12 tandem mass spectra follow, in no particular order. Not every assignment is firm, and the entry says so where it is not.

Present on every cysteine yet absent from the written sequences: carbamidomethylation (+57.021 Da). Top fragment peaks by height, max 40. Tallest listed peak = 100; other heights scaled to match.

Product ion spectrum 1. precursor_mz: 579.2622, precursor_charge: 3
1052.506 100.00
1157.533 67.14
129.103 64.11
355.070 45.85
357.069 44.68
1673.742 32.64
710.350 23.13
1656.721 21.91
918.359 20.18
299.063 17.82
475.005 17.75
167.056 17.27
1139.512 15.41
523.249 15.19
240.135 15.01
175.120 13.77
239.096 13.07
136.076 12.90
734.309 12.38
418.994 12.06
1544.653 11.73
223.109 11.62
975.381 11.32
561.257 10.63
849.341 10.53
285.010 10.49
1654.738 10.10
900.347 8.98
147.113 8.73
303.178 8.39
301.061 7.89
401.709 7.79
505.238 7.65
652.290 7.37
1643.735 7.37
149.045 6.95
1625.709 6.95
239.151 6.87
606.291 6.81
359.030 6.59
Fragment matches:
147.113 → y1
710.350 → y5
523.249 → b4
652.290 → b5
129.103 → y1-H2O
239.151 → b2-H2O
240.135 → b2-NH3
505.238 → b4-H2O
136.076 → imm(Y)
Leading candidate: KQIEEATSDYDREK + an aluminium ion in place of three protons (+23.958 Da) (site open) [0.40]

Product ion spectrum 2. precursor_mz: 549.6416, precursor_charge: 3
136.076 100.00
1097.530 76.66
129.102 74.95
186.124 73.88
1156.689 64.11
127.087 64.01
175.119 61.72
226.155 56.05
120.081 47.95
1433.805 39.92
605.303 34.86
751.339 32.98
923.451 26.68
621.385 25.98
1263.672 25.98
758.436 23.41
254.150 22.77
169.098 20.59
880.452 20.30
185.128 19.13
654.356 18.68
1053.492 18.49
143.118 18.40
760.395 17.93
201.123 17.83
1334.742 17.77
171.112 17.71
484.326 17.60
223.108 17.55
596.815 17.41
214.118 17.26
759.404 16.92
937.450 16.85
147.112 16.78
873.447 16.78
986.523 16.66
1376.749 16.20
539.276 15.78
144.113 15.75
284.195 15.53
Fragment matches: no assignments
Leading candidate: unassigned

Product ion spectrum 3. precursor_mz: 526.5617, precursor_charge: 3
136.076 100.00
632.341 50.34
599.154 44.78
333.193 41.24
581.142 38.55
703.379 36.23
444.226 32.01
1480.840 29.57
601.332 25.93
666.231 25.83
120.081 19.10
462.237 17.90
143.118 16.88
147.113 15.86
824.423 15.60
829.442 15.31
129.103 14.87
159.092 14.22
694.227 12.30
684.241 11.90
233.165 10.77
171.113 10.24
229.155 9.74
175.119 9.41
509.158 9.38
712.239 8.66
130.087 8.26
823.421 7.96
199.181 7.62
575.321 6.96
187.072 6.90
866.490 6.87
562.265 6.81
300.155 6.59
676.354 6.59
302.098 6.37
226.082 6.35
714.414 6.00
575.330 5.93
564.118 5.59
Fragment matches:
147.113 → y1
333.193 → y2
462.237 → y3
575.321 → y4
632.341 → y5
703.379 → y6
599.154 → b5
712.239 → b6
129.103 → y1-H2O
130.087 → y1-NH3
444.226 → y3-H2O
226.082 → b2-H2O
581.142 → b5-H2O
694.227 → b6-H2O
684.241 → a6
143.118 → int(GI-CO)
171.113 → int(GI)
300.155 → int(GIE)
136.076 → imm(Y)
159.092 → imm(W)
Leading candidate: ENSEDIYAGIEWK, carrying an aluminium ion in place of three protons (+23.958 Da) at an undetermined site [0.90]

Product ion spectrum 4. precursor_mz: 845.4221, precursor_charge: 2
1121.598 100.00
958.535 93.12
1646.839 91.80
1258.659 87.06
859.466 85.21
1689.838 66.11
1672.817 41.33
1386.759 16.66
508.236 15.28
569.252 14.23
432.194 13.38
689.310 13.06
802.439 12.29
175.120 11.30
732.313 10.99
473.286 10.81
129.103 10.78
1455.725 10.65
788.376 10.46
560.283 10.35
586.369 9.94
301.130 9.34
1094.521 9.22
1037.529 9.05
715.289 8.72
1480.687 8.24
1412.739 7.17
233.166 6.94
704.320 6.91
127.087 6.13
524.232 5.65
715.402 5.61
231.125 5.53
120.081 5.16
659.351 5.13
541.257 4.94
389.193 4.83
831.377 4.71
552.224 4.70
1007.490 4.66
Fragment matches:
175.120 → y1
473.286 → y4
586.369 → y5
802.439 → y7
859.466 → y8
958.535 → y9
1121.598 → y10
1258.659 → y11
1386.759 → y12
432.194 → b3
569.252 → b4
732.313 → b5
831.377 → b6
552.224 → b4-NH3
715.289 → b5-NH3
541.257 → a4
704.320 → a5
1689.838 → prec
301.130 → int(HY)
Leading candidate: (carb)-MEKHYVGSEIGQLR [0.55]; alternatively MEK(carb)HYVGSEIGQLR [0.30]

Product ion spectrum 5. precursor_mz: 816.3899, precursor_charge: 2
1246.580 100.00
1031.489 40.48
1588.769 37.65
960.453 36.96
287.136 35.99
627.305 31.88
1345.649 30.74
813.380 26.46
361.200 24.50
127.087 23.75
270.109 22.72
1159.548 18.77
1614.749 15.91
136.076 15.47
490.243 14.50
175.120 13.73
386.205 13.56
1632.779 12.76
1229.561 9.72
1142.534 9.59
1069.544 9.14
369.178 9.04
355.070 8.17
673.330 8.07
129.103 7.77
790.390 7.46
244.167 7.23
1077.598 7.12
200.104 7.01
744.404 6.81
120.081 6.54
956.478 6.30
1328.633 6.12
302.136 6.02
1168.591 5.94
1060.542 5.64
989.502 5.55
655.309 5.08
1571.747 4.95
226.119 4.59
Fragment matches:
175.120 → y1
361.200 → y2
490.243 → y3
627.305 → y4
813.380 → y5
960.453 → y6
1031.489 → y7
1159.548 → y8
1246.580 → y9
1345.649 → y10
673.330 → y10^2
287.136 → b2
386.205 → b3
1142.534 → b9
1229.561 → y9-NH3
1328.633 → y10-NH3
270.109 → b2-NH3
369.178 → b3-NH3
655.309 → b6-NH3
200.104 → int(QA)
120.081 → imm(F)
Leading candidate: DK(carb)VSQAFWHEWR [0.55]; alternatively (carb)-DKVSQAFWHEWR [0.30]

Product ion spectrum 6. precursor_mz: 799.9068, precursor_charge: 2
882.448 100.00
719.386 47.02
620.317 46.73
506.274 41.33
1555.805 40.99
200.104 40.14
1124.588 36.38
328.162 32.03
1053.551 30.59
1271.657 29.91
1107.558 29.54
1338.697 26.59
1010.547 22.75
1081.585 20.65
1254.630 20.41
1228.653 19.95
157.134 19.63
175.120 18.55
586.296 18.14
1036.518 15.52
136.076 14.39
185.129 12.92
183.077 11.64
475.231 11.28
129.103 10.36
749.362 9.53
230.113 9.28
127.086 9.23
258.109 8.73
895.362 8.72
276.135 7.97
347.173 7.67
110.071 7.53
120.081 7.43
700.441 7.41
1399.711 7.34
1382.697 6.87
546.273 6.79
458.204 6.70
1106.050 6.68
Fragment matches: no assignments
Leading candidate: unassigned

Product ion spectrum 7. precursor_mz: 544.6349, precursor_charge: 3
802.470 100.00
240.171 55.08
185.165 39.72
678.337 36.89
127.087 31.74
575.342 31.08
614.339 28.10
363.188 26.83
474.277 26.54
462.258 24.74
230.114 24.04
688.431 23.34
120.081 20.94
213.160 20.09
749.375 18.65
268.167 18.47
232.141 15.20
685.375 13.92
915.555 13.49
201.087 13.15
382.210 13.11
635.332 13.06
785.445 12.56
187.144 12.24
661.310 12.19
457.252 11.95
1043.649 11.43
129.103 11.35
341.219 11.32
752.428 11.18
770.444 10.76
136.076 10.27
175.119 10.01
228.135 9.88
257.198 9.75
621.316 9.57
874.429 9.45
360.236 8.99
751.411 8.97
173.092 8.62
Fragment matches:
175.119 → y1
232.141 → y2
474.277 → y4
621.316 → y5
678.337 → y6
749.375 → y7
213.160 → b2
770.444 → b8
457.252 → y4-NH3
614.339 → y6-CH4SO
661.310 → y6-NH3
685.375 → y7-CH4SO
752.428 → b8-H2O
185.165 → a2
228.135 → int(GGL)
Leading candidate: VITQLTGGLAGM(ox)AK(carb)GR [0.90]
PTMs: oxidation on M12 and carbamylation on K14
Chemical formula: C68H122N22O22S
Precursor mass error: +0.2 ppm
Bond coverage: 8 of 15
Order not shown by the fragments: V1-I2, T3-G8, A13-K14

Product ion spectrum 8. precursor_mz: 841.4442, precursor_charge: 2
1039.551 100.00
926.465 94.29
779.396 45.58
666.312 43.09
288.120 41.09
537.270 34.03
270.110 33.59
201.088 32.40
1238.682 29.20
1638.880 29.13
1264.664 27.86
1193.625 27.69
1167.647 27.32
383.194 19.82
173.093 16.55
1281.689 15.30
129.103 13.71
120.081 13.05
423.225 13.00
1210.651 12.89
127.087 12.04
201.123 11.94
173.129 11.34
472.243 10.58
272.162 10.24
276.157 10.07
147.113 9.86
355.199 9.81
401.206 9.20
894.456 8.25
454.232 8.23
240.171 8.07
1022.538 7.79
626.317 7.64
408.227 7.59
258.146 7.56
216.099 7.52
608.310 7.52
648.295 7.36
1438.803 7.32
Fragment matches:
147.113 → y1
276.157 → y2
423.225 → y3
537.270 → y4
666.312 → y5
779.396 → y6
926.465 → y7
1039.551 → y8
1210.651 → y9
1281.689 → y10
201.088 → b2
288.120 → b3
401.206 → b4
472.243 → b5
129.103 → y1-H2O
258.146 → y2-H2O
648.295 → y5-H2O
1193.625 → y9-NH3
1264.664 → y10-NH3
270.110 → b3-H2O
383.194 → b4-H2O
454.232 → b5-H2O
626.317 → b6-NH3
173.093 → a2
173.129 → int(SL-CO)
201.123 → int(SL)
272.162 → int(SLA)
120.081 → imm(F)
Leading candidate: AESLAK(carb)LFIENFEK [0.90]
PTMs: carbamylation on K6
Chemical formula: C77H120N18O24
Precursor mass error: +0.9 ppm
Bond coverage: 12 of 13
Order not shown by the fragments: A1-E2

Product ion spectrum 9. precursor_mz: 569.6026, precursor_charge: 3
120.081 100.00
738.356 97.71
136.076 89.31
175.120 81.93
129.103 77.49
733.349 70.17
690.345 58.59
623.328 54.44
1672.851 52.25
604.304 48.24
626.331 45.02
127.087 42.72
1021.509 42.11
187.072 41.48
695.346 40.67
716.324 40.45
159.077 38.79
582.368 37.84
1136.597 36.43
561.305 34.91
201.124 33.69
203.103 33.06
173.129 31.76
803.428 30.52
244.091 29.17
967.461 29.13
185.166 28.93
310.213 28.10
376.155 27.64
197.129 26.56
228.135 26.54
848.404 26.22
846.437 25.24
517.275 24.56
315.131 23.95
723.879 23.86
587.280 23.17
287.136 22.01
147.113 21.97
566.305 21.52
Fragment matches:
175.120 → y1
604.304 → y4
733.349 → y5
846.437 → y6
376.155 → b3
287.136 → y2-NH3
587.280 → y4-NH3
716.324 → y5-NH3
201.124 → a2
Leading candidate: LDM(ox)LNEELEEK(carb)ER [0.40]

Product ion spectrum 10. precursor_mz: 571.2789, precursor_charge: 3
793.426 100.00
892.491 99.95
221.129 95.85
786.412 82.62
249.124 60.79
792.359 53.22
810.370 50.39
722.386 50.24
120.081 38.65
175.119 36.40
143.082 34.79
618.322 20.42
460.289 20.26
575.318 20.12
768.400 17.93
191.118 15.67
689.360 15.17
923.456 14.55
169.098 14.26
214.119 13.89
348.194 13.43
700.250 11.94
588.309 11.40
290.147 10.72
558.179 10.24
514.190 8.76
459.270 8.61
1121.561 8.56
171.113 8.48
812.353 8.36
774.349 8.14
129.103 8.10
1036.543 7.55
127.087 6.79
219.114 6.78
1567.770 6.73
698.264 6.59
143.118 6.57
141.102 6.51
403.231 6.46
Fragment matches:
175.119 → y1
290.147 → y2
403.231 → y3
618.322 → y5
689.360 → y6
786.412 → y7
143.082 → b2
214.119 → b3
700.250 → b7
768.400 → y7-H2O
120.081 → imm(F)
Leading candidate: AAAFEGELIPASQIDR and an aluminium ion in place of three protons (+23.958 Da), position not fixed by the fragments [0.90]

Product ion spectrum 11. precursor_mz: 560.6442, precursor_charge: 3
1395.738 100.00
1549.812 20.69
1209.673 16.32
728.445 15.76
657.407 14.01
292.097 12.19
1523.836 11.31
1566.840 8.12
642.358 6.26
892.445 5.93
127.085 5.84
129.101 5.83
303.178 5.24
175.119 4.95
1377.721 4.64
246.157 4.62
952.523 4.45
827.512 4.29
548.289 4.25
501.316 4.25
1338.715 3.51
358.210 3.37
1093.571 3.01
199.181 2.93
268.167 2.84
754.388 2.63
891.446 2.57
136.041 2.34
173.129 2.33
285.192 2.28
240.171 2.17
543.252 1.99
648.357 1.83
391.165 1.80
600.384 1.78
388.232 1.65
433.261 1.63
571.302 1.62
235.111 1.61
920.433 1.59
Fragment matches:
175.119 → y1
303.178 → y2
642.358 → y5
952.523 → y8
1209.673 → y10
1338.715 → y11
1395.738 → y12
1566.840 → y13
285.192 → b2
1549.812 → y13-NH3
268.167 → b2-NH3
Leading candidate: LK(carb)GETRPVNPLEQR [0.80]; alternatively (carb)-LKGETRPVNPLEQR [0.05]

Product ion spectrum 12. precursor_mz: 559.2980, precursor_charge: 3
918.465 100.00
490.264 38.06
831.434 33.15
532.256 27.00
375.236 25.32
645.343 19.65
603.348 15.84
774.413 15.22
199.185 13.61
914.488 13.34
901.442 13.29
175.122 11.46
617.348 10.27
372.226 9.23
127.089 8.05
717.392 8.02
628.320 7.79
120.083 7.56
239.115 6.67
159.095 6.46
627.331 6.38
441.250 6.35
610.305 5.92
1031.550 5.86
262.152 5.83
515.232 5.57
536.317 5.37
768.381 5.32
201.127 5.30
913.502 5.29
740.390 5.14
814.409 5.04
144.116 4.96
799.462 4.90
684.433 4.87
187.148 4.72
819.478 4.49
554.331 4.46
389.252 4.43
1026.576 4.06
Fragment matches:
262.152 → y2
375.236 → y3
490.264 → y4
603.348 → y5
717.392 → y6
774.413 → y7
831.434 → y8
918.465 → y9
1031.550 → y10
372.226 → b3
532.256 → b4
645.343 → b5
814.409 → y8-NH3
901.442 → y9-NH3
515.232 → b4-NH3
627.331 → b5-H2O
628.320 → b5-NH3
144.116 → a1
617.348 → a5
Leading candidate: (carb)-KTVCIISGGNIDLSR [0.75]; alternatively K(carb)TVCIISGGNIDLSR [0.15]

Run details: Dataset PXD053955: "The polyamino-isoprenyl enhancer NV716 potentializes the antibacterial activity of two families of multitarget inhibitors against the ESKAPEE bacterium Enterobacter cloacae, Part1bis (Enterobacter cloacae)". Sample organism: Enterobacter cloacae. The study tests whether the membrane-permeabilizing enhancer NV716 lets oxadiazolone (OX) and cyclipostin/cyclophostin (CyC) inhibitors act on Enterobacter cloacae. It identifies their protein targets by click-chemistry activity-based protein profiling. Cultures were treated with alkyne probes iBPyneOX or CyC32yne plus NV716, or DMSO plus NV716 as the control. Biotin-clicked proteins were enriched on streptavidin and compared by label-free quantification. Proteins were subjected to digestion with trypsin. Measured on Q Exactive Plus. Peaks come from MaxQuant's processed lists, in which most multiply charged fragments are given as 1+.